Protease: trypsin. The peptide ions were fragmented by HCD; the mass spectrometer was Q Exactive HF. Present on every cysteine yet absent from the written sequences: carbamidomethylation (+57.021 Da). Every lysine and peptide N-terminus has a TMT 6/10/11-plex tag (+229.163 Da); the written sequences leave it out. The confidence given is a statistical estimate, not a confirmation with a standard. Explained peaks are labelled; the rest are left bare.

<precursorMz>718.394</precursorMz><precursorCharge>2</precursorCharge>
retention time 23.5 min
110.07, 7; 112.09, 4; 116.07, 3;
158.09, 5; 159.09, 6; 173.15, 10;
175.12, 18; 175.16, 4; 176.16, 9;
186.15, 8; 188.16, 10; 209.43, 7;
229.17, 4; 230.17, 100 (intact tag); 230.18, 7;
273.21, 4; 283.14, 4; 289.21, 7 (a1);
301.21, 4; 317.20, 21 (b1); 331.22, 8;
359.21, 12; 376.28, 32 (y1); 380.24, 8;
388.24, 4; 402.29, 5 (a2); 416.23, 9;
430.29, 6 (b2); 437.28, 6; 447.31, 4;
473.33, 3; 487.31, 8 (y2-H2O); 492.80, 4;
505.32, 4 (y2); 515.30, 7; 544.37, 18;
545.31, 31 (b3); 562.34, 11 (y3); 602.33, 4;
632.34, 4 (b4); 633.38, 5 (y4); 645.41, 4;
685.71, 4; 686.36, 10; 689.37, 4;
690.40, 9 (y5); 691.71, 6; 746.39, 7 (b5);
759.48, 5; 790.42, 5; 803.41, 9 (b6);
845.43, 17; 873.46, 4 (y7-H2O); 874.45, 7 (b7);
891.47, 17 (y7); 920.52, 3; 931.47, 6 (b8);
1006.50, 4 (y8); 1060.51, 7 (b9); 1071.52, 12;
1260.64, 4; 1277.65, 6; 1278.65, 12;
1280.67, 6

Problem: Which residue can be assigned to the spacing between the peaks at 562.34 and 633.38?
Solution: The gap amounts to 71.04; the matching residue is alanine (A) at residue mass 71.04.

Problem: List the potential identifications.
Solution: SLDSNGAGEK
P(correct): 99%

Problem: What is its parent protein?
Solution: Bcl-2-like protein 13 (BCL2L13, Q9BXK5), residues 288 to 297.

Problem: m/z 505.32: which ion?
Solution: m/z 505.32 is assigned as y2, that is, the last 2 residues (EK), charge 1+.